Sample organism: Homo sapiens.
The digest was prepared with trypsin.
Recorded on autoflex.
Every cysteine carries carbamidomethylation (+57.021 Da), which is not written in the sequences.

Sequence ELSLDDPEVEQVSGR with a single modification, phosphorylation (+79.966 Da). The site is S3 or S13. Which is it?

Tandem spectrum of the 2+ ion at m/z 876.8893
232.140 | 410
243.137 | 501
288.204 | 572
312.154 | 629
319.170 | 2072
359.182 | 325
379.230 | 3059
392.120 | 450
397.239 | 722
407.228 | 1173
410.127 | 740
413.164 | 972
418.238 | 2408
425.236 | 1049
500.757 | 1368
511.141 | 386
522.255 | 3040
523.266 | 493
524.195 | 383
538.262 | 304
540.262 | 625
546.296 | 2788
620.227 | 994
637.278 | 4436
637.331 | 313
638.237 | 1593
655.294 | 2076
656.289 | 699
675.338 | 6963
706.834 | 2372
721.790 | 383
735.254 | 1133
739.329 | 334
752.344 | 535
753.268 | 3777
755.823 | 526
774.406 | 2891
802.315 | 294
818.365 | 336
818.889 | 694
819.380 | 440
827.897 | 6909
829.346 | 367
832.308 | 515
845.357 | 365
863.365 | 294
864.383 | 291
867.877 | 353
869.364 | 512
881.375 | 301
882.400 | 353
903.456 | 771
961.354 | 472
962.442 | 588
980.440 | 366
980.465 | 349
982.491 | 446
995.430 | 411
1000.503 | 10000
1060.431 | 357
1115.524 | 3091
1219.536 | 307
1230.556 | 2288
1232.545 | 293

It is on S3, making the peptide ELS(+79.97)LDDPEVEQVSGR. The modification must be on S3, not on S13, to fit y(6) at 675.338, b(6) at 753.268 and y(9) at 1000.503.

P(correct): 0.99
Peak labels: 232.140 -> y(2) | 319.170 -> y(3) | 418.238 -> y(4) | 546.296 -> y(5) | 675.338 -> y(6) | 774.406 -> y(7) | 903.456 -> y(8) | 1000.503 -> y(9) | 500.757 -> y(9)²⁺ | 1115.524 -> y(10) | 1230.556 -> y(11) | 755.823 -> y(13)²⁺ | 243.137 -> b(2) | 410.127 -> b(3) | 638.237 -> b(5) | 753.268 -> b(6) | 982.491 -> y(9)-H2O | 706.834 -> y(13)-H3PO4²⁺ | 312.154 -> b(3)-H3PO4 | 392.120 -> b(3)-H2O | 425.236 -> b(4)-H3PO4 | 540.262 -> b(5)-H3PO4 | 620.227 -> b(5)-H2O | 655.294 -> b(6)-H3PO4 | 735.254 -> b(6)-H2O | 752.344 -> b(7)-H3PO4 | 832.308 -> b(7)-H2O | 881.375 -> b(8)-H3PO4 | 961.354 -> b(8)-H2O | 980.465 -> b(9)-H3PO4 | 1060.431 -> b(9)-H2O | 827.897 -> precursor-H3PO4²⁺ | 867.877 -> precursor-H2O²⁺ | 511.141 -> S(+79.97)LDD internal